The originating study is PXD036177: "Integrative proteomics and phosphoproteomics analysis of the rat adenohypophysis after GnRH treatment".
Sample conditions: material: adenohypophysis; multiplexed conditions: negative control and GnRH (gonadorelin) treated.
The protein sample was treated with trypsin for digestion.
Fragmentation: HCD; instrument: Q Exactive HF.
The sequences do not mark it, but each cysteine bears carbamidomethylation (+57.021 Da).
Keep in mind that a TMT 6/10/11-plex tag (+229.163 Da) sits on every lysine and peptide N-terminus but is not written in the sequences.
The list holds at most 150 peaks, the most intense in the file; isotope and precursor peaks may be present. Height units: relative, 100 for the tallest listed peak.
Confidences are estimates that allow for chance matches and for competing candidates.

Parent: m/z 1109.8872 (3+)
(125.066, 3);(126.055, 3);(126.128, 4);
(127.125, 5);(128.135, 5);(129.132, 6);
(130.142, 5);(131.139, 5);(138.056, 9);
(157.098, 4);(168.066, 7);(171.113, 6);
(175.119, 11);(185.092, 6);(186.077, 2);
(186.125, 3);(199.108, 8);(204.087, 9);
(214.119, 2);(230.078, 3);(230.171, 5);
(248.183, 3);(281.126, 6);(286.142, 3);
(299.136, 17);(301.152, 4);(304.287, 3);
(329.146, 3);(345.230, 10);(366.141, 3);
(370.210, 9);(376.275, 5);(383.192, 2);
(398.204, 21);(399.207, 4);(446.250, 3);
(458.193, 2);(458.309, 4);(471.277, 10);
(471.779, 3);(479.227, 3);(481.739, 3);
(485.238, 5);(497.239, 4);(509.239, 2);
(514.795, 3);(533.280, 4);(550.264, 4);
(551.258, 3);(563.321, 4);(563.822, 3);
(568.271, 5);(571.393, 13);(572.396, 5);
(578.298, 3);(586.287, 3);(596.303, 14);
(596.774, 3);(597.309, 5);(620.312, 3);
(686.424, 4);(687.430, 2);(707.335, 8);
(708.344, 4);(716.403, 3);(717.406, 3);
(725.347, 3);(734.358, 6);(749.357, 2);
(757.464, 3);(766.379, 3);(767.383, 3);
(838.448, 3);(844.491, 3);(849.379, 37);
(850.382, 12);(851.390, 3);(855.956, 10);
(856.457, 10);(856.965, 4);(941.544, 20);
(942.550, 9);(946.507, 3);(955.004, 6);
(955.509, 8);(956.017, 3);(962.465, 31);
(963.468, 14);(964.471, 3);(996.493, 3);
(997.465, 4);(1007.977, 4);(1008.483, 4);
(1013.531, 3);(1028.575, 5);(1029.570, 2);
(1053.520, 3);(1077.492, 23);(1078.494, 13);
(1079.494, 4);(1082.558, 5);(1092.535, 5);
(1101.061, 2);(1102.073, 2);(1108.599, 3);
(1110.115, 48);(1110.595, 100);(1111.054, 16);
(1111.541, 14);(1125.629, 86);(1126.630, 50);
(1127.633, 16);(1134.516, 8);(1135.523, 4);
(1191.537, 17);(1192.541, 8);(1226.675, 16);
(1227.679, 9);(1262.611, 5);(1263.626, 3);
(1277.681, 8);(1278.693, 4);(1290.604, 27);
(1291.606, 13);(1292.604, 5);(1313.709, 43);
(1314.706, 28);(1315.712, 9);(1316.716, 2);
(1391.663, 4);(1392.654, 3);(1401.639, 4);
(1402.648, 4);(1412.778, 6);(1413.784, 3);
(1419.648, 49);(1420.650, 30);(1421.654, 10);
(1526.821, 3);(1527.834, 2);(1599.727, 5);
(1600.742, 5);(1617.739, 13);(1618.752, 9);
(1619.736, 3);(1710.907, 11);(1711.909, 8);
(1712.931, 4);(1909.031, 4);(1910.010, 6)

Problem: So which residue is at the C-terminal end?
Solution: R, that is, arginine.

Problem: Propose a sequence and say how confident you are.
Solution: DTSSNDIN[Deamidated]GGVEPTPSNVSTPSPSADLLGLR
Probability: 99%

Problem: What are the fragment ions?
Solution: tag reporter (126.128), tag reporter (127.125), tag reporter (128.135), tag reporter (129.132), tag reporter (130.142), tag reporter (131.139), internal GV (157.098), internal LG (171.113), y1 (175.119), internal PS (185.092), internal NV-CO (186.125), internal PT (199.108), internal NV (214.119), internal ND (230.078), whole tag (230.171), internal PSN-H2O (281.126), internal IN[Deamidated]G (286.142), internal PSN (299.136), internal SNV (301.152), internal N[Deamidated]GGV (329.146), y3 (345.230), internal GVEP (383.192), internal PSNV (398.204), internal PSNV M+1 (399.207), b2 (446.250), internal NDIN[Deamidated] (458.193), y4 (458.309), y9^2+ (471.277), y9^2+ M+1 (471.779), internal PSNVS (485.238), internal PTPSN (497.239), y10^2+ (514.795), b3 (533.280), y11^2+ (563.321), y11^2+ M+1 (563.822), y5 (571.393), y5 M+1 (572.396), internal PSNVST (586.287), internal PTPSNV (596.303), internal PTPSNV M+1 (597.309), b4 (620.312), y6 (686.424), y6 M+1 (687.430), b5 (734.358), y7 (757.464), y8 (844.491), b6 (849.379), b6 M+1 (850.382), b6 M+2 (851.390), y17^2+ (855.956), y17^2+ M+1 (856.457), y17^2+ M+2 (856.965), y9 (941.544), y9 M+1 (942.550), y19^2+ (955.004), y19^2+ M+1 (955.509), y19^2+ M+2 (956.017), b7 (962.465), b7 M+1 (963.468), b7 M+2 (964.471), y10 (1028.575), y10 M+1 (1029.570), b8 (1077.492), b8 M+1 (1078.494), b8 M+2 (1079.494), y11 (1125.629), y11 M+1 (1126.630), y11 M+2 (1127.633), b9 (1134.516), b9 M+1 (1135.523), b10 (1191.537), b10 M+1 (1192.541), y12 (1226.675), y12 M+1 (1227.679), a11 (1262.611), b11 (1290.604), b11 M+1 (1291.606), b11 M+2 (1292.604), y13 (1313.709), y13 M+1 (1314.706), y13 M+2 (1315.712), y13 M+3 (1316.716), b12-H2O (1401.639), b12-H2O M+1 (1402.648), y14 (1412.778), y14 M+1 (1413.784), b12 (1419.648), b12 M+1 (1420.650), b12 M+2 (1421.654), y15 (1526.821), y15 M+1 (1527.834), b14-H2O (1599.727), b14-H2O M+1 (1600.742), b14 (1617.739), b14 M+1 (1618.752), y17 (1710.907), y17 M+1 (1711.909)

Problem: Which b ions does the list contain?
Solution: b2, b3, b4, b5, b6, b7, b8, b9, b10, b11, b12 and b14.

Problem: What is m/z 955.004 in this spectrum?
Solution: That's y19^2+ at m/z 955.004, in other words the last 19 residues (PTPSNVSTPSPSADLLGLR), charge 2+.

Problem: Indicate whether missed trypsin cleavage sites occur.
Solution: None.